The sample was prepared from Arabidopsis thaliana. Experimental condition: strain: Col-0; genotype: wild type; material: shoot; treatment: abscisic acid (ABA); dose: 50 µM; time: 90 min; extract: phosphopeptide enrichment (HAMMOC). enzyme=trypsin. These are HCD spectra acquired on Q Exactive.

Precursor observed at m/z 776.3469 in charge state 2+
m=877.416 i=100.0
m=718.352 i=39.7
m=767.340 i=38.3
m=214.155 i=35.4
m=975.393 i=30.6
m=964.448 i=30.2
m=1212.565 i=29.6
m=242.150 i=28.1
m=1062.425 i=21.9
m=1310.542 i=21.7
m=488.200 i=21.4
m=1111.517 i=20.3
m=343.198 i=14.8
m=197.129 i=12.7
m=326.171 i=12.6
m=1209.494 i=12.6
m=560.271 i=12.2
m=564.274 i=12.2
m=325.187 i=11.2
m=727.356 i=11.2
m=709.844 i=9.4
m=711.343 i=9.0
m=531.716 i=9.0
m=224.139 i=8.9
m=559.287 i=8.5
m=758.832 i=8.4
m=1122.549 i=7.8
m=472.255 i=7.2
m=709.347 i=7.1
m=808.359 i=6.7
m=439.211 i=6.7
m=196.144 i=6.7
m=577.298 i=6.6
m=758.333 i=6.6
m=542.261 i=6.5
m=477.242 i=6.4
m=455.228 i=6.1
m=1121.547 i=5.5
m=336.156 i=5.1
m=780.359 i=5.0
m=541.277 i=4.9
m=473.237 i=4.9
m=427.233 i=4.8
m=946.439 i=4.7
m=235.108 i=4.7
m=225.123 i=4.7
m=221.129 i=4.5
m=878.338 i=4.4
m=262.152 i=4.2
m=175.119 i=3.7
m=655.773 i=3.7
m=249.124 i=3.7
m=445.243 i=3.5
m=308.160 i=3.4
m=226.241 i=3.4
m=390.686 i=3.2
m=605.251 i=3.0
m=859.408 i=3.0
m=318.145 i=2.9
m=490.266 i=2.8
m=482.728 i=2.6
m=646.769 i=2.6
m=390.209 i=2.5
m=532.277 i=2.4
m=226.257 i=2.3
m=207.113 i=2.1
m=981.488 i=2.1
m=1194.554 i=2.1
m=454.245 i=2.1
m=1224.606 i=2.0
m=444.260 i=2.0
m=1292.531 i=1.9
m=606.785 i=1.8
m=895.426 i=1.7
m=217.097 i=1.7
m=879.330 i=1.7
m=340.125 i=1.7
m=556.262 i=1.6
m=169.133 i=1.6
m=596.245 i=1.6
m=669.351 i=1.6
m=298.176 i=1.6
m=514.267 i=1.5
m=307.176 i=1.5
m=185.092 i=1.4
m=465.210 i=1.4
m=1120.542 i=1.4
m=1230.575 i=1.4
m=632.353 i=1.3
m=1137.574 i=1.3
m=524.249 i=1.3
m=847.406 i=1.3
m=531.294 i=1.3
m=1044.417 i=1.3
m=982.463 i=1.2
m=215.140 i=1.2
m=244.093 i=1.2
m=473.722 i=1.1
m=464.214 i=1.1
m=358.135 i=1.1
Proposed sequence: QLTFSPS[Phospho]FSSQSR (99%)
Mods: phosphorylation on S7
Calculated monoisotopic mass: 1550.6766 Da
Mass error: +1.7 ppm
Explained intensity: 77%
Bond coverage: 11 of 12
Measured neutral mass: 1550.679 Da
Stretches of unproven order: Q1-L2
Peak identities: 175.119 (y1+); 262.152 (y2+); 390.209 (y3+); 477.242 (y4+); 564.274 (y5+); 711.343 (y6+); 878.338 (y7+); 975.393 (y8+); 488.200 (y8++); 1062.425 (y9+); 531.716 (y9++); 1209.494 (y10+); 605.251 (y10++); 1310.542 (y11+); 655.773 (y11++); 242.150 (b2+); 343.198 (b3+); 490.266 (b4+); 577.298 (b5+); 780.359 (y7-H3PO4+); 390.686 (y7-H3PO4++); 877.416 (y8-H3PO4+); 439.211 (y8-H3PO4++); 964.448 (y9-H3PO4+); 1044.417 (y9-H2O+); 482.728 (y9-H3PO4++); 1111.517 (y10-H3PO4+); 556.262 (y10-H3PO4++); 596.245 (y10-H2O++); 1212.565 (y11-H3PO4+); 1292.531 (y11-H2O+); 606.785 (y11-H3PO4++); 646.769 (y11-H2O++); 224.139 (b2-H2O+); 225.123 (b2-NH3+); 325.187 (b3-H2O+); 326.171 (b3-NH3+); 472.255 (b4-H2O+); 473.237 (b4-NH3+); 559.287 (b5-H2O+); 560.271 (b5-NH3+); 214.155 (a2+); 727.356 (p-H3PO4++); 767.340 (p-H2O++); 185.092 (internal-SP); 197.129 (internal-LT-H2O); 207.113 (internal-FS-CO); 215.140 (internal-LT); 217.097 (internal-FS-H2O); 221.129 (internal-TF-CO); 235.108 (internal-FS); 249.124 (internal-TF); 318.145 (internal-TFS-H2O); 336.156 (internal-TFS)